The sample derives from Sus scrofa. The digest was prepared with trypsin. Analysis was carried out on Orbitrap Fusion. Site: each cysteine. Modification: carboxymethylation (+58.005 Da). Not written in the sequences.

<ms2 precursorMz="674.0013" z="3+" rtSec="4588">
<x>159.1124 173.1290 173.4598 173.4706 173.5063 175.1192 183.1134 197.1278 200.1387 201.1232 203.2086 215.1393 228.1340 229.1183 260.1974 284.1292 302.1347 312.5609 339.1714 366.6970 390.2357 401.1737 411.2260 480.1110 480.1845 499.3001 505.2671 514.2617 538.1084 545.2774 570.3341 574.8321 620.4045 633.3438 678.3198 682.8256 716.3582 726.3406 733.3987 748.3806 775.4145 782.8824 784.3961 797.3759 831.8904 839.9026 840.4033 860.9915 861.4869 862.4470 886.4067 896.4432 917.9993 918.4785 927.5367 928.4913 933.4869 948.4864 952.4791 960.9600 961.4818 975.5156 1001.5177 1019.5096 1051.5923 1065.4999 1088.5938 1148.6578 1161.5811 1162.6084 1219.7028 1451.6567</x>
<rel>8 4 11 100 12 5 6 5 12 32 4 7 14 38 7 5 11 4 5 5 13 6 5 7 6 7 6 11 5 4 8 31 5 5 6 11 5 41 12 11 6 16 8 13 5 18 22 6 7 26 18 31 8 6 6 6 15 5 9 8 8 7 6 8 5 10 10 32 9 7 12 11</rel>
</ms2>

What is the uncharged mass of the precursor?
It is 2018.982 Da, since (m/z − 1.00728) × 3 gives that value.

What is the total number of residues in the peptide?
18 amino acid residues.

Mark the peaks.
y4 390.2357, y5 +D 505.2671, y7 +DK 748.3806, y10 +NLL 1088.5938, y12++ +CD 682.8256, y13 +S 1451.6567, y13++ 726.3406, y14++ +I 782.8824, y15++ +N 839.9026, y16++ +L 896.4432, y17++ +E 960.9600, b2 +VE 229.1183, a2 201.1232, y15++ M+1 840.4033

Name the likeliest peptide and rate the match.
{"VELNISCDNLLDKDVGSK": 0.99}

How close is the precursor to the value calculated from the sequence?
That is an error of -0.5 ppm, since the calculated m/z is 674.0016.

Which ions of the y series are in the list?
y4, y5, y7, y10, y12, y13, y14, y15, y16 and y17.

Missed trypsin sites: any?
1 altogether: after K13.